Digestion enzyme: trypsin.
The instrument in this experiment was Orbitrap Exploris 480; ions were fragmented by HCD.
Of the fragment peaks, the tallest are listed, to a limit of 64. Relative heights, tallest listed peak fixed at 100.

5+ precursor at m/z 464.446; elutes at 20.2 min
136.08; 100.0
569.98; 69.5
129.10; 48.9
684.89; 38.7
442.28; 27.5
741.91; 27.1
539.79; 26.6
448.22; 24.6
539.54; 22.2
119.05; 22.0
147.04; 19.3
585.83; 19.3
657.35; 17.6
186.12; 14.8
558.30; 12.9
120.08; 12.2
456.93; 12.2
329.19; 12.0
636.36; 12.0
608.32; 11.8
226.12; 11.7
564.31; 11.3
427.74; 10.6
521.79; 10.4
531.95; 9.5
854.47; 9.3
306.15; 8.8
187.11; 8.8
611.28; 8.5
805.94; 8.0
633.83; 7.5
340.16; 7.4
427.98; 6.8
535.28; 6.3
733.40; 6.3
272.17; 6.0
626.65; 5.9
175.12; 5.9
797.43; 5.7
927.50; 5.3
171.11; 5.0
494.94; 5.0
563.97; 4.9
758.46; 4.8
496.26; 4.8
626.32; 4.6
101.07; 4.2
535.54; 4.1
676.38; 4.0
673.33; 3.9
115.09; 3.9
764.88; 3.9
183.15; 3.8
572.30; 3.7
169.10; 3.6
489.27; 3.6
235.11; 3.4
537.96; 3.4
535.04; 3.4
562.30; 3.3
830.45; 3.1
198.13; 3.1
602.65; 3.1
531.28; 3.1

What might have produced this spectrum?
FGKYDPQNPTKDRITDIGPR 0.99

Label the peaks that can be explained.
101.07 (imm. Q) | 120.08 (imm. F) | 136.08 (imm. Y) | 171.11 (IG internal) | 175.12 (y1) | 186.12 (GK internal) | 198.13 (PQ-28 internal) | 226.12 (PQ internal) | 272.17 (y2) | 306.15 (b5^2+) | 329.19 (y3) | 340.16 (PQN internal) | 442.28 (y4) | 456.93 (y12^3+) | 494.94 (y13^3+) | 496.26 (b4) | 521.79 (y9^2+) | 569.98 (y15^3+) | 585.83 (y10^2+) | 608.32 (y16^3+) | 611.28 (b5) | 626.32 (b16^3+) | 626.65 (b16^3+ iso1) | 636.36 (y11^2+) | 676.38 (y12-17^2+) | 684.89 (y12^2+) | 733.40 (y13-17^2+) | 741.91 (y13^2+) | 797.43 (y14-17^2+) | 805.94 (y14^2+) | 854.47 (y15^2+)

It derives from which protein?
Dissimilatory sulfite reductase beta subunit (SAMN02745219_00873, A0A1M6DA33, Desulfofundulus thermosubterraneus), residues 8 to 27.

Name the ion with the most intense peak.
The identity of the m/z 136.08 peak is imm. Y: the immonium ion of tyrosine.

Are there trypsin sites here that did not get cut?
Total missed: 3 (after K3, K11 and R13).